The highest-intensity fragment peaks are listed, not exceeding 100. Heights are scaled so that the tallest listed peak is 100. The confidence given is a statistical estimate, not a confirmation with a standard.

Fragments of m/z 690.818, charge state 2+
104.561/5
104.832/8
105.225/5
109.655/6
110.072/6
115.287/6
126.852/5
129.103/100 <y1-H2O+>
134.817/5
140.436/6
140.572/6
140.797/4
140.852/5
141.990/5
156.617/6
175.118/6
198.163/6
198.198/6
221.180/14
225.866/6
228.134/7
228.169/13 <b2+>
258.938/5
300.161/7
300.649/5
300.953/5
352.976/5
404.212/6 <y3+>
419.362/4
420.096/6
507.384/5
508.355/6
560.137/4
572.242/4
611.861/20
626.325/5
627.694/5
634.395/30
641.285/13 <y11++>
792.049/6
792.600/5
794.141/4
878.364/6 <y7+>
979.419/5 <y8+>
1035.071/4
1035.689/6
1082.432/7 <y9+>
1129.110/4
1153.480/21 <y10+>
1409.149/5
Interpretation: VKACTTEEDQEK (0.99)
Modifications: none
Elemental formula: C55H93N15O24S
Share of listed intensity explained: 38%
Cleavages seen: 6 of 11
From protein: GMP synthase [glutamine-hydrolyzing] (GMPS, P49915)
Protein positions: 486-497
Measured neutral mass: 1379.621 Da
Order taken from the database: T6-D9, Q10-K12

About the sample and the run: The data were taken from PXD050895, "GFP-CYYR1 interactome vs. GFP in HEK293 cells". The sample was obtained from Homo sapiens. Experimental condition: strain: HEK293; material: cell lysate; extract: GFP-Trap affinity pull-down. The peptides result from digestion with trypsin. Spectra were acquired by HCD fragmentation; the instrument was Q Exactive HF-X.